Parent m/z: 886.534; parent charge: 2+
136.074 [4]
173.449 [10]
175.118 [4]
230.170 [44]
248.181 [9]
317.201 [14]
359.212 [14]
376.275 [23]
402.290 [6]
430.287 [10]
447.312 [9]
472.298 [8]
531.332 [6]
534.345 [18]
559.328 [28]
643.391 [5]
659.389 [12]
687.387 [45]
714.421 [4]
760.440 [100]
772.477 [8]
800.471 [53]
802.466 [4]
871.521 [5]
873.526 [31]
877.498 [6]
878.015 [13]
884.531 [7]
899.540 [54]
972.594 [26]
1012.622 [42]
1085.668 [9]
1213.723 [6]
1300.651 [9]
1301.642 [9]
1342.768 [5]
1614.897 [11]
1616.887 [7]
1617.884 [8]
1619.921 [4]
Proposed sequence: [+229.1629]-SLEQIVLPESAK[+229.1629] [0.99]
Chemical formula: C74[13C]8H140N16[15N]2O24 | Theoretical neutral mass: 1771.0497 Da | Explained intensity: 81% | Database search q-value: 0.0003 | Observed mass: 1771.053 Da
Labelled peaks:
136.074 [4] [none]
173.449 [10] [none]
175.118 [4] [none]
230.170 [44] [cleaved tag]
248.181 [9] [none]
317.201 [14] [b1]
359.212 [14] [none]
376.275 [23] [y1]
402.290 [6] [a2]
430.287 [10] [b2]
447.312 [9] [y2]
472.298 [8] [none]
531.332 [6] [a3]
534.345 [18] [y3]
559.328 [28] [b3]
643.391 [5] [none]
659.389 [12] [a4]
687.387 [45] [b4]
714.421 [4] [none]
760.440 [100] [y5]
772.477 [8] [a5]
800.471 [53] [b5]
802.466 [4] [none]
871.521 [5] [none]
873.526 [31] [y6]
877.498 [6] [none]
878.015 [13] [prec-17^2]
884.531 [7] [none]
899.540 [54] [b6]
972.594 [26] [y7]
1012.622 [42] [b7]
1085.668 [9] [y8]
1213.723 [6] [none]
1300.651 [9] [none]
1301.642 [9] [none]
1342.768 [5] [y10]
1614.897 [11] [none]
1616.887 [7] [none]
1617.884 [8] [none]
1619.921 [4] [none]

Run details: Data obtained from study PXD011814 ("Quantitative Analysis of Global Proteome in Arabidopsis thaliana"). The analysed material came from Arabidopsis thaliana. Liquid nitrogen grinding, urea lysis, TCA precipitation, trypsin digestion, TMT 6-plex labelling, high pH RP-HPLC into 18 fractions, nanoLC-MS/MS on Q Exactive with EASY-nLC 1000. The peptides come from proteins digested with trypsin. Instrument used: Q Exactive. Fragmentation used: HCD.